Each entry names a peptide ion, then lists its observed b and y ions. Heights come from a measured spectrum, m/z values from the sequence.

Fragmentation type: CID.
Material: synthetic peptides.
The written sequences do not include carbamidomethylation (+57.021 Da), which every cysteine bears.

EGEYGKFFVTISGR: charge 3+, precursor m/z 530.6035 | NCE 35
1. 175.119; I=4 = y1
2. 187.071; I=12 = b2
3. 216.632; I=6 = y4 2+
4. 232.140; I=22 = y2
5. 267.156; I=37 = y5 2+
6. 316.114; I=4 = b3
7. 316.690; I=14 = y6 2+
8. 319.172; I=100 = y3
9. 432.257; I=67 = y4
10. 479.177; I=8 = b4
11. 533.304; I=2 = y5
12. 556.317; I=14 = y10 2+
13. 579.777; I=20 = b10 2+
14. 632.373; I=16 = y6
15. 636.319; I=14 = b11 2+
16. 637.848; I=24 = y11 2+
17. 664.294; I=4 = b6
18. 679.835; I=24 = b12 2+
19. 702.370; I=4 = y12 2+
20. 958.430; I=6 = b8
21. 1057.499; I=6 = b9

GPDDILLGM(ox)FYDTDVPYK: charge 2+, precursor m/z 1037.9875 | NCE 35
1. 310.176; I=2 = y2
2. 385.135; I=7 = b4
3. 407.229; I=62 = y3
4. 498.219; I=10 = b5
5. 506.297; I=18 = y4
6. 611.304; I=10 = b6
7. 621.324; I=5 = y5
8. 722.372; I=12 = y6
9. 724.388; I=24 = b7
10. 781.409; I=5 = b8
11. 837.399; I=16 = y7
12. 903.437; I=9 = y15 2+
13. 928.444; I=8 = b9
14. 1000.462; I=17 = y8
15. 1075.513; I=5 = b10
16. 1147.531; I=23 = y9
17. 1238.576; I=7 = b11
18. 1294.566; I=15 = y10
19. 1351.588; I=100 = y11
20. 1353.603; I=34 = b12
21. 1454.651; I=3 = b13
22. 1464.672; I=39 = y12
23. 1569.678; I=12 = b14
24. 1577.756; I=22 = y13
25. 1668.746; I=45 = b15
26. 1690.840; I=2 = y14
27. 1928.862; I=2 = b17

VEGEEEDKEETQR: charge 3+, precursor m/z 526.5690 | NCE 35
1. 229.118; I=9 = b2
2. 404.225; I=1 = y3
3. 453.220; I=3 = y7 2+
4. 517.741; I=2 = y8 2+
5. 582.262; I=5 = y9 2+
6. 646.784; I=2 = y10 2+
7. 675.294; I=100 = y11 2+
8. 739.816; I=14 = y12 2+

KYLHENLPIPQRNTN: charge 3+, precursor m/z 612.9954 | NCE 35
1. 336.179; I=1 = b5 2+
2. 348.151; I=1 = y3
3. 365.186; I=56 = y6 2+
4. 393.201; I=3 = b6 2+
5. 405.250; I=2 = b3
6. 449.743; I=25 = b7 2+
7. 470.254; I=17 = y8 2+
8. 498.269; I=25 = b8 2+
9. 504.252; I=3 = y4
10. 526.796; I=2 = y9 2+
11. 542.309; I=6 = b4
12. 554.811; I=81 = b9 2+
13. 603.338; I=13 = b10 2+
14. 632.311; I=3 = y5
15. 648.339; I=2 = y11 2+
16. 667.367; I=3 = b11 2+
17. 671.351; I=1 = b5
18. 716.868; I=3 = y12 2+
19. 729.364; I=100 = y6
20. 745.417; I=2 = b12 2+
21. 773.410; I=2 = y13 2+
22. 785.394; I=2 = b6
23. 802.439; I=4 = b13 2+
24. 842.448; I=3 = y7
25. 852.963; I=17 = b14 2+
26. 854.942; I=7 = y14 2+
27. 898.478; I=17 = b7
28. 939.501; I=13 = y8
29. 1108.615; I=19 = b9

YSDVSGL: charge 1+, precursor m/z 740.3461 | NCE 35
1. 251.103; I=5 = b2
2. 276.155; I=8 = y3
3. 366.130; I=70 = b3
4. 375.224; I=10 = y4
5. 465.198; I=100 = b4
6. 490.251; I=15 = y5
7. 552.230; I=82 = b5
8. 577.283; I=4 = y6
9. 609.251; I=58 = b6

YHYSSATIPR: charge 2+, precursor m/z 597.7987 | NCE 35
1. 272.172; I=8 = y2
2. 301.130; I=55 = b2
3. 385.256; I=2 = y3
4. 464.193; I=24 = b3
5. 486.303; I=5 = y4
6. 516.267; I=19 = y9 2+
7. 551.225; I=3 = b4
8. 557.341; I=6 = y5
9. 638.257; I=2 = b5
10. 644.373; I=8 = y6
11. 709.294; I=3 = b6
12. 731.405; I=35 = y7
13. 810.342; I=2 = b7
14. 894.468; I=100 = y8
15. 923.426; I=7 = b8

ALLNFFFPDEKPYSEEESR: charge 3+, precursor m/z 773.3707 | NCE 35
1. 262.151; I=1 = y2
2. 298.213; I=2 = b3
3. 412.255; I=2 = b4
4. 498.717; I=7 = y8 2+
5. 559.324; I=11 = b5
6. 562.765; I=4 = y9 2+
7. 627.286; I=13 = y10 2+
8. 649.279; I=1 = y5
9. 661.843; I=2 = b11 2+
10. 684.799; I=3 = y11 2+
11. 706.392; I=12 = b6
12. 733.326; I=64 = y12 2+
13. 736.311; I=4 = y6
14. 806.860; I=66 = y13 2+
15. 835.417; I=1 = b14 2+
16. 853.461; I=8 = b7
17. 880.394; I=100 = y14 2+
18. 899.374; I=2 = y7
19. 953.928; I=48 = y15 2+
20. 996.427; I=20 = y8
21. 1010.950; I=72 = y16 2+
22. 1065.540; I=2 = b9
23. 1067.492; I=47 = y17 2+
24. 1194.583; I=4 = b10
25. 1322.678; I=3 = b11

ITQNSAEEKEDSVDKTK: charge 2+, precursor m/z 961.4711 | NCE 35
1. 376.255; I=38 = y3
2. 457.241; I=10 = b4
3. 491.282; I=18 = y4
4. 590.351; I=5 = y5
5. 677.383; I=97 = y6
6. 689.838; I=8 = y12 2+
7. 733.354; I=8 = y13 2+
8. 744.352; I=5 = b7
9. 773.847; I=10 = b14 2+
10. 790.376; I=23 = y14 2+
11. 792.410; I=41 = y7
12. 837.894; I=23 = b15 2+
13. 854.405; I=15 = y15 2+
14. 873.395; I=10 = b8
15. 888.418; I=87 = b16 2+
16. 904.929; I=38 = y16 2+
17. 921.452; I=49 = y8
18. 1001.490; I=10 = b9
19. 1049.547; I=56 = y9
20. 1130.532; I=26 = b10
21. 1178.590; I=36 = y10
22. 1245.559; I=100 = b11
23. 1307.633; I=26 = y11
24. 1332.591; I=8 = b12
25. 1378.670; I=26 = y12
26. 1431.660; I=21 = b13
27. 1465.702; I=15 = y13
28. 1546.687; I=74 = b14
29. 1579.745; I=15 = y14
30. 1674.782; I=5 = b15